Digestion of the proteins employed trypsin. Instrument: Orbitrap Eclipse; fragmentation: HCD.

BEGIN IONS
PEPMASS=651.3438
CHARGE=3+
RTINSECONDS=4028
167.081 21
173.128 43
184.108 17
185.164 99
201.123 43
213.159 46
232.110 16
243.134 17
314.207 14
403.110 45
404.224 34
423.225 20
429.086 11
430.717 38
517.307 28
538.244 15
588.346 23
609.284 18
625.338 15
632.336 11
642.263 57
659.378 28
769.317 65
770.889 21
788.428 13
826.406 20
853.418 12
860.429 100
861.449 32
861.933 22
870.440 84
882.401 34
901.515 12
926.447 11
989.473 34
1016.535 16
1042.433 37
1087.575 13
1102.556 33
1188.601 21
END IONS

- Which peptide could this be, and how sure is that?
  1) VIAQGTGHTADLEAALGTAR [very high, 99%]

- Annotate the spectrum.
  404.224 is y(4), 517.307 is y(5) +L, 588.346 is y(6) +A, 659.378 is y(7) +A, 788.428 is y(8) +E, 901.515 is y(9) +L, 1016.535 is y(10) +D, 1087.575 is y(11) +A, 1188.601 is y(12) +T, 770.889 is y(16)^2+, 870.440 is y(18)^2+ +AQ, 213.159 is b(2) +VI, 826.406 is y(17)-NH3^2+, 861.933 is y(18)-NH3^2+, 185.164 is a(2), 243.134 is internal LE
Looks chimeric with: QMC(+57.02)IC(+57.02)ADFEK [z=2] - 423.225 is y(3), 609.284 is y(5), 769.317 is y(6), 882.401 is y(7), 1042.433 is y(8)